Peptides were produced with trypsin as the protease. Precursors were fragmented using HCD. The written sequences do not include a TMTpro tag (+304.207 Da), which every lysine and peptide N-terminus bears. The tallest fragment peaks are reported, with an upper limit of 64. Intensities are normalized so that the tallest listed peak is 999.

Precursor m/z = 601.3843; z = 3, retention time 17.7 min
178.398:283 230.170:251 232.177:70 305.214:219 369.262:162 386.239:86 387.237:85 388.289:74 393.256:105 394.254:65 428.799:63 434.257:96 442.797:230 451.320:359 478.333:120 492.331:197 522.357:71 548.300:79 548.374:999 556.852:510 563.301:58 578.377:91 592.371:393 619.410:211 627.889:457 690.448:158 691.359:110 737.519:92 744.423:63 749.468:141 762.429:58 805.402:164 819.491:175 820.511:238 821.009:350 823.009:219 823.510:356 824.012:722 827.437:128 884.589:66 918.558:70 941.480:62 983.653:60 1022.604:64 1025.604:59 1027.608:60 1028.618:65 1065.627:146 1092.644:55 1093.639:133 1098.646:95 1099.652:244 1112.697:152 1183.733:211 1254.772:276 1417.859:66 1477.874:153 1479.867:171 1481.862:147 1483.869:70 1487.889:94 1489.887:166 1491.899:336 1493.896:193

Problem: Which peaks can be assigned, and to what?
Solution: y1 +K at 451.32, y2 +P at 548.37, y3 +A at 619.41, y4 +A at 690.45, y5 +E at 819.49, y6 +V at 918.56, y7 +F at 1065.63, b1 +K at 737.52, b1++ at 369.26, b2 +F at 884.59, b2++ at 442.80, b3 +V at 983.65, b3++ at 492.33, b4 +E at 1112.70, b4++ at 556.85, b5 +A at 1183.73, b5++ at 592.37, b6 +A at 1254.77, b6++ at 627.89, whole tag at 305.21

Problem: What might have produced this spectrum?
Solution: KFVEAAPK
Confidence: confident, 99%

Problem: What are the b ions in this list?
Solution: b1, b2, b3, b4, b5 and b6.

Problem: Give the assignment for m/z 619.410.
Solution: m/z 619.410 represents y3, namely the last 3 residues (APK), charge 1+.

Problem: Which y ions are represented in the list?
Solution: y1, y2, y3, y4, y5, y6 and y7.

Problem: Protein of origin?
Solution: Large ribosomal subunit protein bL12m (MNP1, P53163), residues 159 to 166.